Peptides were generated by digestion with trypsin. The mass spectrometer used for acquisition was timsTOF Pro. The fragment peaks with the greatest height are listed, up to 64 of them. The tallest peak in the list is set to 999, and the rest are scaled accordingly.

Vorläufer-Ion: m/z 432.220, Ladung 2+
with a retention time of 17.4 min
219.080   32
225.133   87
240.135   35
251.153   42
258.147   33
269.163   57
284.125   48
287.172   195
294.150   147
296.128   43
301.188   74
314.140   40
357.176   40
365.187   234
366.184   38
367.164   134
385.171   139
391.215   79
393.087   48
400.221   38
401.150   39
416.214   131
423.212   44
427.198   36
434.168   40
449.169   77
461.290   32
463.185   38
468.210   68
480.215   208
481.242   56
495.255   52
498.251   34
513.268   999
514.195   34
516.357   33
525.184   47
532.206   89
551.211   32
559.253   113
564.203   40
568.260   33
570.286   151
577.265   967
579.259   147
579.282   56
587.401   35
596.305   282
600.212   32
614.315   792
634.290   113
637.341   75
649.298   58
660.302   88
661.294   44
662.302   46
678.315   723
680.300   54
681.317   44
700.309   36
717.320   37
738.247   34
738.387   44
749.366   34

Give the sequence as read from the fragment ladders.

Neutral precursor mass: 862.425 Da, from m/z 432.220 at charge 2+.

We read the y series from the C-terminus, starting from water plus a proton (19.018):
y2 294.150: +275.132 = a gap, perhaps F + Q, or K + M(+15.99)
y3 365.187: +71.037 = A
y4 480.215: +115.028 = D
y5 577.265: +97.050 = P
y6 678.315: +101.050 = T
What remains between the final y ion and the whole peptide (MH+)? 185.12 = a gap, perhaps G + K

With a proton (1.007) as the starting point, the b ladder from the N-terminus reads:
b? 287.172: +286.165 = a gap that this step does not resolve
b? 570.286: +283.114 = a gap, perhaps P + W
b? 717.320: +147.034 = M(+15.99)
From the final b ion to the full peptide (MH+, water subtracted): 128.10 = K

These singly charged ions give only part of the sequence: (185.12 Da)TPDAM(+15.99)K.

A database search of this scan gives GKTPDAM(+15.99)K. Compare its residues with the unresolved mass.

GK weighs 185.116, for the gap of 185.12.
Peptide mass: 862.422 Da (calculated).

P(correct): 99%
Assigned peaks: [(219.08, "int(AM(+15.99))"), (269.16, "b3-H2O"), (284.13, "int(PDA)"), (287.17, "b3"), (294.15, "y2"), (301.19, "y3-CH4SO"), (365.19, "y3"), (385.17, "int(TPDA)"), (400.22, "prec-CH4SO++"), (416.21, "y4-CH4SO"), (423.21, "prec-H2O++"), (463.19, "y4-NH3"), (480.22, "y4"), (481.24, "b5-H2O"), (513.27, "y5-CH4SO"), (559.25, "y5-H2O"), (570.29, "b6"), (577.27, "y5"), (614.32, "y6-CH4SO"), (660.30, "y6-H2O"), (661.29, "y6-NH3"), (678.32, "y6"), (700.31, "b7-NH3"), (717.32, "b7")]